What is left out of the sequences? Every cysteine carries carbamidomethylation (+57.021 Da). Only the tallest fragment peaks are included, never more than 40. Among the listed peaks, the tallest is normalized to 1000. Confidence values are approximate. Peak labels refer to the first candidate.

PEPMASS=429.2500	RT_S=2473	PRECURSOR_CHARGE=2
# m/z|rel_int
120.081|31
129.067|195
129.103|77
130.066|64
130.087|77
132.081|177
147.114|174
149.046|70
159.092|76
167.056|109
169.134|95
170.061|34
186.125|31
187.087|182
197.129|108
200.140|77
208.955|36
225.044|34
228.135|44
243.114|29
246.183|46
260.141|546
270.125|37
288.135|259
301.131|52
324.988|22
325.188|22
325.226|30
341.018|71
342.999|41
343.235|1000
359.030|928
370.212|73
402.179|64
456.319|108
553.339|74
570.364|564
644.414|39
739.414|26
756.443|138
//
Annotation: {"y(1)-H2O": 129.10, "y(1)-NH3": 130.09, "y(1)": 147.11, "immonium W": 159.09, "int PV-CO": 169.13, "int PV": 197.13, "int NI-CO": 200.14, "int NI": 228.14, "y(2)": 246.18, "a(2)": 260.14, "b(2)-H2O": 270.13, "b(2)": 288.14, "int WN": 301.13, "int NIP": 325.19, "y(3)-H2O": 325.23, "y(3)": 343.24, "y(6)-NH3(2+)": 370.21, "b(3)": 402.18, "y(4)": 456.32, "y(5)-NH3": 553.34, "y(5)": 570.36, "y(6)-NH3": 739.41, "y(6)": 756.44}
Top hit: TWNIPVK, 0.99
PTMs: none | Elemental formula: C41H64N10O10 | Precursor mass error: +5.5 ppm | Share of listed intensity explained: 64% | From protein: Glutamyl aminopeptidase (ENPEP, Q07075)

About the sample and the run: Origin (species): Homo sapiens. Which fragmentation method? HCD.